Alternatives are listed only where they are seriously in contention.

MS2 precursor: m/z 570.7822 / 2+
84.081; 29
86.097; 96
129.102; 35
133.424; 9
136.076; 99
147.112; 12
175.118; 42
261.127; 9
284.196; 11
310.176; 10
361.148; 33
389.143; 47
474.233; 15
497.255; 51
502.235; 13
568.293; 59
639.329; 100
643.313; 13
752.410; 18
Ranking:
1. [Gln->pyro-Glu]-QNYIAAGQHR (0.99)
Monoisotopic mass: 1139.5472 Da
Residues whose order the peaks leave open: Q1-Y3, G7-H9
Fragment annotation: 86.097 imm. L/I, 136.076 imm. Y, 175.118 y1, 361.148 a3, 389.143 b3, 497.255 y4, 568.293 y5, 639.329 y6, 752.410 y7

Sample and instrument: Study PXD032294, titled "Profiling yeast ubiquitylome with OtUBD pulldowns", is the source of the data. The sample analysed here came from Saccharomyces cerevisiae. Sample conditions: material: whole cell lysate, affinity pulldown eluate; medium: YPD; time: mid-exponential phase. For digestion, trypsin was used. The instrument used was Q Exactive.